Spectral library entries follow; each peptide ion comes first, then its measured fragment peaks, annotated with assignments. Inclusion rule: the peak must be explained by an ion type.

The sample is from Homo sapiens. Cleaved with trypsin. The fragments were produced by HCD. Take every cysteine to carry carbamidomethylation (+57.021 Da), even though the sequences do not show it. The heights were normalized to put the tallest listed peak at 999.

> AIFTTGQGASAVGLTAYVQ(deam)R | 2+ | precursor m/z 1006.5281
1293.696, 999 "y13" / 908.494, 870 "y8" / 1165.626, 793 "y11" / 1478.768, 791 "y15" / 1078.598, 518 "y10" /
738.378, 472 "y6" / 175.119, 278 "y1" / 1236.663, 226 "y12" / 516.281, 187 "b5-H2O" / 185.129, 163 "b2" /
851.466, 147 "y7" / 243.109, 120 "int(GQG)" / 287.135, 107 "y2-NH3"
ID confidence: almost certain, 99%